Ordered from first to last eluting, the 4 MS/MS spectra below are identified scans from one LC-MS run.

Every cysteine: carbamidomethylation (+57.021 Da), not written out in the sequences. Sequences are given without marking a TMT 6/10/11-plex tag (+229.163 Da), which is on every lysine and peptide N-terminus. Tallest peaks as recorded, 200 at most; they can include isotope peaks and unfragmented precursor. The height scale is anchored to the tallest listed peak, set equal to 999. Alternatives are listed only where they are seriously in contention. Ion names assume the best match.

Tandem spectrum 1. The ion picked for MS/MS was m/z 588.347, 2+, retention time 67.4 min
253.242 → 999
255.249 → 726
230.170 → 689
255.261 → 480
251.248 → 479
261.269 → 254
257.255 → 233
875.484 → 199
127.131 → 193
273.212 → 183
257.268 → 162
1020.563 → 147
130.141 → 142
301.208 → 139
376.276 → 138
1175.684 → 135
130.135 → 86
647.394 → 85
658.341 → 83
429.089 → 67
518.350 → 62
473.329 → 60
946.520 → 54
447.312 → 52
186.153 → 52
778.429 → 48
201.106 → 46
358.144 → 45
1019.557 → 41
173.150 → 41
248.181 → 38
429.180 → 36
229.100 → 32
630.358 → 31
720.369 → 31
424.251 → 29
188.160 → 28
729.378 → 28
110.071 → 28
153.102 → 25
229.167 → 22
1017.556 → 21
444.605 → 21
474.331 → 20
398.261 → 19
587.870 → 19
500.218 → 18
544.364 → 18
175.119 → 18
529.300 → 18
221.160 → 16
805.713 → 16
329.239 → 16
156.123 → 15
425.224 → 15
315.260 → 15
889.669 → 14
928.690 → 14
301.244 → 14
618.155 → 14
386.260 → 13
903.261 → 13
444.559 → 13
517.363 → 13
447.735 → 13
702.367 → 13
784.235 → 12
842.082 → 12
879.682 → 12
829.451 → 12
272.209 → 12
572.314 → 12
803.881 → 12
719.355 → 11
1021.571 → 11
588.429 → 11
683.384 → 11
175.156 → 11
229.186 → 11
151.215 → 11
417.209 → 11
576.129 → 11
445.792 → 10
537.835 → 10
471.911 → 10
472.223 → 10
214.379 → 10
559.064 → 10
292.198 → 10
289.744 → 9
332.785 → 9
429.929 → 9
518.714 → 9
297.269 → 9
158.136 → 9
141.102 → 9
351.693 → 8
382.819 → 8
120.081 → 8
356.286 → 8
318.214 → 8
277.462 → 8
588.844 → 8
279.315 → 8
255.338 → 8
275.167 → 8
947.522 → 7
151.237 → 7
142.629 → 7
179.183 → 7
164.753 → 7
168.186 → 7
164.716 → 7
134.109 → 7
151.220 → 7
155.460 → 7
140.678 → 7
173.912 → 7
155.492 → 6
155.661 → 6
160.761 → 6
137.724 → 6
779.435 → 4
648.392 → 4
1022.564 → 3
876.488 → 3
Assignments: 376.276 y1, 447.312 y2, 518.350 y3, 647.394 y4, 778.429 y5, 875.484 y6, 301.208 b1, 398.261 b2, 529.300 b3, 658.341 b4, 729.378 b5, 273.212 a1, 1175.684 precursor, 230.170 tag ion, 127.131 reporter ion, 130.135 reporter ion, 130.141 reporter ion, 648.392 y4 iso1, 779.435 y5 iso1, 876.488 y6 iso1
Sequences that fit:
1. APMEAAK - secure, 99%
Elemental formula: C46[13C]8H92N10[15N]2O14S | Monoisotopic mass: 1174.6786 Da

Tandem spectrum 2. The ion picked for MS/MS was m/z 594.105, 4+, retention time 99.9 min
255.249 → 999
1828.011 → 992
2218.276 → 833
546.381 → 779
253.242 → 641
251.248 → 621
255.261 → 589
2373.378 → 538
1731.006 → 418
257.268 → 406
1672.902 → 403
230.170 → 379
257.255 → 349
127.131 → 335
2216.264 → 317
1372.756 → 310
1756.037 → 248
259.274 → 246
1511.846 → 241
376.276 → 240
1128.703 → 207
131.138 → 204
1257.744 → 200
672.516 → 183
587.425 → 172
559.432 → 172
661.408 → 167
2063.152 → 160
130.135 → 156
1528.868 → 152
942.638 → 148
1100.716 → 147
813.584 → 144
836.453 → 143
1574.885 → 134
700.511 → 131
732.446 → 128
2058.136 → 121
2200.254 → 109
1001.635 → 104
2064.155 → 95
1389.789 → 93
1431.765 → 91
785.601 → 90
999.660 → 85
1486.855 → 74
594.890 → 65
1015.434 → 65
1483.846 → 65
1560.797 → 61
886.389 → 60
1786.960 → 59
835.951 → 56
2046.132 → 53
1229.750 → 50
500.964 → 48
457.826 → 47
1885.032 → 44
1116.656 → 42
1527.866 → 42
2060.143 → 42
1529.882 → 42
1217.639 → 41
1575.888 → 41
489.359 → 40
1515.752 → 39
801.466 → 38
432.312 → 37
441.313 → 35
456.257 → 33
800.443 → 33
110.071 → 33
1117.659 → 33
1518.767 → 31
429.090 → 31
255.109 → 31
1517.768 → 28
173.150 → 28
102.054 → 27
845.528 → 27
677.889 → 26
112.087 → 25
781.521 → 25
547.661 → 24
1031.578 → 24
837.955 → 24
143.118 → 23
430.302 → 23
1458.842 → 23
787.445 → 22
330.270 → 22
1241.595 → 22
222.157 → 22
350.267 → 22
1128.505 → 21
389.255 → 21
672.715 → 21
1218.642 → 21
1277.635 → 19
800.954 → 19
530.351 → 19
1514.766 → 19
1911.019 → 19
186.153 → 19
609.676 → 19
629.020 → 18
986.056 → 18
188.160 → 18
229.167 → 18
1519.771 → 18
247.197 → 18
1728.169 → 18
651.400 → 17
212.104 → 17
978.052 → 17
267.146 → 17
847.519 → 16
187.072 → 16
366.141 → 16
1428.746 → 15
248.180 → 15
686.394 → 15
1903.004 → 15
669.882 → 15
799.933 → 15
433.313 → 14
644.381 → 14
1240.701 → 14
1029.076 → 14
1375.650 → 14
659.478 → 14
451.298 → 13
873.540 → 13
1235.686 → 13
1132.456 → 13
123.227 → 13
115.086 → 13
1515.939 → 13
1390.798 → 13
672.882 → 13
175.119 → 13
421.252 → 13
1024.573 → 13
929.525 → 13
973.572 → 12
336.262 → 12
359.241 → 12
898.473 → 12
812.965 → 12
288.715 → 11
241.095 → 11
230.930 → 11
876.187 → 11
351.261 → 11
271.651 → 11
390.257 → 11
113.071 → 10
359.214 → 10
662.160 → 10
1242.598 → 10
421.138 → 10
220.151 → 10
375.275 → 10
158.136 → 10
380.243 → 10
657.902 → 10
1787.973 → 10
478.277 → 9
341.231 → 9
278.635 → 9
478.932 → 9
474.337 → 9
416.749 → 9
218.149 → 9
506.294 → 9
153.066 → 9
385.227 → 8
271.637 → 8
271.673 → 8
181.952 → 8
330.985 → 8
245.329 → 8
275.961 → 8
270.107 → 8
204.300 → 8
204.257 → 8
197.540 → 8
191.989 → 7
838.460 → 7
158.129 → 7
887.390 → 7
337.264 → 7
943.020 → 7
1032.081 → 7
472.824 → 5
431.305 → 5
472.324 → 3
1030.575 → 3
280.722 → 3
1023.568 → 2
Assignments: 376.276 y1, 489.359 y2, 546.381 y3, 661.408 y4, 732.446 y5, 845.528 y6, 1001.635 y7, 1116.656 y8, 1431.765 y11, 1560.797 y12, 1786.960 y14, 587.425 b1, 700.511 b2, 813.584 b3, 942.638 b4, 999.660 b5, 1128.703 b6, 1257.744 b7, 1372.756 b8, 1528.868 b9, 1828.011 b12, 1885.032 b13, 943.020 b13 2+, 629.020 b13 3+, 644.381 y4-NH3, 1240.701 b7-NH3, 677.889 b8-H2O 2+, 1511.846 b9-NH3, 812.965 b10-NH3 2+, 559.432 a1, 672.516 a2, 785.601 a3, 1229.750 a7, 2373.378 precursor, 341.231 internal-RLA, 456.257 internal-DRLA, 102.054 immonium E, 112.087 immonium R-NH3, 230.170 tag ion, 127.131 reporter ion, 130.135 reporter ion, 131.138 reporter ion, 1117.659 y8 iso1, 1529.882 b9 iso1, 1787.973 y14 iso1
Sequences that fit:
1. KLLEGEEDRLAN(+0.98)GIK - secure, 99%
Elemental formula: C96[13C]12H184N23[15N]3O32 | Monoisotopic mass: 2372.3884 Da

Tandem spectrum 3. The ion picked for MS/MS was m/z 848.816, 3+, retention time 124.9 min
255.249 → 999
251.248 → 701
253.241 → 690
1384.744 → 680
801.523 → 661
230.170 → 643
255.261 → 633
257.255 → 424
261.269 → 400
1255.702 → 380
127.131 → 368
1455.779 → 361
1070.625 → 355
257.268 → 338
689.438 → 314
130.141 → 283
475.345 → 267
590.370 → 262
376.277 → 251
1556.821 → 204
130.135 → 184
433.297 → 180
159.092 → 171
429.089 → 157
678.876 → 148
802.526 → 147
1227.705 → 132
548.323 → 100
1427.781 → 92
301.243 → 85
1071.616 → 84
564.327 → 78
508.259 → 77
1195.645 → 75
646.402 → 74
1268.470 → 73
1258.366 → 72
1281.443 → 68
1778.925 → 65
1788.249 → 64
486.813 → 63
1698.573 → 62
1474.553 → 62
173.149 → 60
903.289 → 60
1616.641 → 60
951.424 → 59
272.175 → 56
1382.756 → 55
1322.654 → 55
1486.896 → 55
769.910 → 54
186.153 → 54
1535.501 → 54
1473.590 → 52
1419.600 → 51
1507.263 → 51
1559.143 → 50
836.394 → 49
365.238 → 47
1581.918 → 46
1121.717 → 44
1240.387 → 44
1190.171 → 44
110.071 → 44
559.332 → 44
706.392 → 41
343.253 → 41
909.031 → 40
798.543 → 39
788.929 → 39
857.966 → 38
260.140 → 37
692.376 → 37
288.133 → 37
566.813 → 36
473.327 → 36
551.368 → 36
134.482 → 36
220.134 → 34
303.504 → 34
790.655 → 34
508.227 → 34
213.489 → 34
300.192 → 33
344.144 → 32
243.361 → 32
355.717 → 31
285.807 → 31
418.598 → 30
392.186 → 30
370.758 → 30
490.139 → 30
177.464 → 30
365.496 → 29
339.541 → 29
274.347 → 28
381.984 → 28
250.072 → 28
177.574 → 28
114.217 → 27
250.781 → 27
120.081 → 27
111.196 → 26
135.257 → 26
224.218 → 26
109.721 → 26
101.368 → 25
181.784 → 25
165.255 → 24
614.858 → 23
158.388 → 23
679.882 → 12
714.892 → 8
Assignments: 376.277 y1, 475.345 y2, 590.370 y3, 689.438 y4, 801.523 b3, 1070.625 b6, 564.327 b7 2+, 1255.702 b8, 1384.744 b9, 1455.779 b10, 1556.821 b11, 769.910 b11-H2O 2+, 301.243 a1, 1227.705 a8, 1427.781 a10, 159.092 immonium W, 230.170 tag ion, 127.131 reporter ion, 130.135 reporter ion, 130.141 reporter ion, 802.526 b3 iso1
Sequences that fit:
1. VKDGPN(+0.98)GQEATWIVDVK - secure, 98%
Elemental formula: C106[13C]12H189N24[15N]3O34 | Monoisotopic mass: 2543.4204 Da

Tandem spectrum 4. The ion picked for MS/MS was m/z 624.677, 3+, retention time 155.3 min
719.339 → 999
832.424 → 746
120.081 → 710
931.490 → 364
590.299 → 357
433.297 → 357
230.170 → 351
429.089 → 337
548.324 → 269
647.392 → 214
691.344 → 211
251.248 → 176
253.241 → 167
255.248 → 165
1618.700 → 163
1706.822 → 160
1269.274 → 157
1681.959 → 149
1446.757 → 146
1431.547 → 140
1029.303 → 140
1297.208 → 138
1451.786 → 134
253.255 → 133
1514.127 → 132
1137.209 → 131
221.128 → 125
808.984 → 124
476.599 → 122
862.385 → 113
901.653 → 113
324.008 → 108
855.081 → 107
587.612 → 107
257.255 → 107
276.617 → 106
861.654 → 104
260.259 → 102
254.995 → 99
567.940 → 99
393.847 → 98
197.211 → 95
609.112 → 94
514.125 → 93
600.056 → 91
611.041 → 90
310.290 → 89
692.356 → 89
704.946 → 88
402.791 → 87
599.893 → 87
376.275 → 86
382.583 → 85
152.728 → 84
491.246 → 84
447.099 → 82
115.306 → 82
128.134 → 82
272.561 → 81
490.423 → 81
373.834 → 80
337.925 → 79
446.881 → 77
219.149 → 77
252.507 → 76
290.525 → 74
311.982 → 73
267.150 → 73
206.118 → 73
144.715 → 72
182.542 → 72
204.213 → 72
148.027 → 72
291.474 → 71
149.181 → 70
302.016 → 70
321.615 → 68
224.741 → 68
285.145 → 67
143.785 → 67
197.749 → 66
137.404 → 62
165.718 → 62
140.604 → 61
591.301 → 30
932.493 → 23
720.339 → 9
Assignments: 376.275 y1, 433.297 y2, 548.324 y3, 647.392 y4, 590.299 b4, 719.339 b5, 832.424 b6, 931.490 b7, 691.344 a5, 120.081 immonium F, 230.170 tag ion, 128.134 reporter ion, 591.301 b4 iso1, 720.339 b5 iso1, 932.493 b7 iso1
Sequences that fit:
1. TGSDELVFFVN(+0.98)GK - probable, 90%
Elemental formula: C80[13C]8H136N16[15N]2O26 | Monoisotopic mass: 1871.0082 Da

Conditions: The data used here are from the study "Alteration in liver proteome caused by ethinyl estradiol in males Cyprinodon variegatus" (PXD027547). The sample material stems from Cyprinodon variegatus. Conditions of this sample: run type: fraction series; material: liver; sex: male; TMT mix: 5 ethinyl estradiol 100 ng/L pools and 5 solvent control (DMSO) pools; time: 7 days exposure. Protease used: trypsin. Recorded on LTQ Orbitrap Elite.